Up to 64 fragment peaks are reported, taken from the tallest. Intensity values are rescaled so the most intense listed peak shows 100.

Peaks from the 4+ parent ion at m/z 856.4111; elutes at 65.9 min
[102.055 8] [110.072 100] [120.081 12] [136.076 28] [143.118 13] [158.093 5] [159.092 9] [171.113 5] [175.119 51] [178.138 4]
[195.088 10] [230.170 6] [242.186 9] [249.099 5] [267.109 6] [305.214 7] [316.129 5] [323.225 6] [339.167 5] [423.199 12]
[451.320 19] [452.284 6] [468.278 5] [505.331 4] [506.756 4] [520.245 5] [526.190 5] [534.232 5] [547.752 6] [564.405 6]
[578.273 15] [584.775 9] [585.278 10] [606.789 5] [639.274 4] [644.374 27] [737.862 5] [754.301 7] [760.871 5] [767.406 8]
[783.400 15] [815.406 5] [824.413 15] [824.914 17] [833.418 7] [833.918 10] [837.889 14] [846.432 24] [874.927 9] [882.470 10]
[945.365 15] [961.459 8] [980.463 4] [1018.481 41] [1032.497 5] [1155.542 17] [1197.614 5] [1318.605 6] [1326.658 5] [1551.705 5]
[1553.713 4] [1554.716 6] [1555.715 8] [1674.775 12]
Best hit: [TMTpro]-FW[Oxidation]EVISDEHGIDPTGTYHGDSDLQLDR
Est. probability: 70%
Observed mass: 3421.615 Da
Peak labels:
y1 175.119
y5 644.374
y7 846.432
y8 961.459
y9 1018.481
y10 1155.542
y10^2 578.273
y11 1318.605
y15 1674.775
y15^2 837.889
y18^2 980.463
b1 452.284
b3 783.400
b4 882.470
b7 1197.614
b8 1326.658
b10^2 760.871
b12^2 874.927
y1-NH3 158.093
internal GI-CO 143.118
internal GI 171.113
internal HG 195.088
internal EH-H2O 249.099
internal EH 267.109
internal HGID 423.199
internal PTGTY 520.245
Imm-E 102.055
Imm-H 110.072
Imm-F 120.081
Imm-Y 136.076
Imm-W 159.092
intact tag 305.214

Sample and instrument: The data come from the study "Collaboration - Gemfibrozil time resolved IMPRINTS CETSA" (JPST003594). The sample is from Homo sapiens. Experimental condition: strain: PC3; fraction: 7. The peptides result from digestion with trypsin. The fragmentation method was HCD, and the measurements were made on Q Exactive.